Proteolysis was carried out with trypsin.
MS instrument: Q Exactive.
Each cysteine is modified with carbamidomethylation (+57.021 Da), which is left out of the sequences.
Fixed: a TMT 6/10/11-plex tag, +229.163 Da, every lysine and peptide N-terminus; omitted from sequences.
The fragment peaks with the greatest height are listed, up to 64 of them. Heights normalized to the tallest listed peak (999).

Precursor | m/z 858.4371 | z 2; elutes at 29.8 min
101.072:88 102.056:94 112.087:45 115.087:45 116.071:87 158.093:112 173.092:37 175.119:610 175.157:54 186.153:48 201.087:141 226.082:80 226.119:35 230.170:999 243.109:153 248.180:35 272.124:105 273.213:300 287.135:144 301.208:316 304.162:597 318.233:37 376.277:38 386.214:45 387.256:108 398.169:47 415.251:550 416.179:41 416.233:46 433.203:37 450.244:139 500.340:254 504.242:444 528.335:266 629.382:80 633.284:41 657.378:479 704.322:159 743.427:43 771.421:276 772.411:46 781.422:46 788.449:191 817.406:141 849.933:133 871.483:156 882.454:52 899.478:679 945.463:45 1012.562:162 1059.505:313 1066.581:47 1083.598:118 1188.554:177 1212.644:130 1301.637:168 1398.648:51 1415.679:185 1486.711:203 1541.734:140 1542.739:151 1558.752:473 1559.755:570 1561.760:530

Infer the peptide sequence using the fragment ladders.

The precursor sits at m/z 858.4371 with charge 2+, so the neutral mass is 1714.860 Da.

Reading from the C-terminal end, the y series starts at water plus a proton (19.018):
y1 175.119: +156.101 = R
y2 304.162: +129.043 = E
y3 433.203: +129.041 = E
y4 504.242: +71.039 = A
y5 633.284: +129.042 = E
y6 704.322: +71.038 = A
y7 817.406: +113.084 = L/I
y8 945.463: +128.057 = Q
y9 1059.505: +114.042 = N
y10 1188.554: +129.049 = E
y11 1301.637: +113.083 = L/I
y12 1415.679: +114.042 = N
Beyond the last y ion, up to the whole peptide (MH+): 300.19 = A with the terminal +229.16

b series, read from the N-terminus, beginning at a proton (1.007):
b1 301.208: +300.201 = A with the terminal +229.16
b2 415.251: +114.043 = N
b3 528.335: +113.084 = L/I
b4 657.378: +129.043 = E
b5 771.421: +114.043 = N
b6 899.478: +128.057 = Q
b7 1012.562: +113.084 = L/I
b8 1083.598: +71.036 = A
b9 1212.644: +129.046 = E

The matched sequence, ANLENQIAEAEER, has a theoretical mass of 1714.869 Da. The masses do not tell L from I, so that choice is not read from the ladders.

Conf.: 99%
Fragment ions:
230.17  tag ion
899.48  b6
175.12  y1
304.16  y2
415.25  b2
657.38  b4
504.24  y4
301.21  b1
1059.51  y9
273.21  a1
771.42  b5
528.34  b3
500.34  a3
1415.68  y12
1188.55  y10
1301.64  y11
1012.56  b7
704.32  y6
871.48  a6
243.11  internal NQ
287.14  y2-NH3
817.41  y7
201.09  internal AE
849.93  parent-NH3 2+
1212.64  b9
1083.60  b8
158.09  y1-NH3
387.26  a2
272.12  internal AEA
102.06  immonium E
101.07  immonium Q
629.38  a4
882.45  b6-NH3
1398.65  y12-NH3
1066.58  b8-NH3
112.09  immonium R-NH3
945.46  y8
743.43  a5
416.18  y3-NH3
633.28  y5
433.20  y3
173.09  internal AE-CO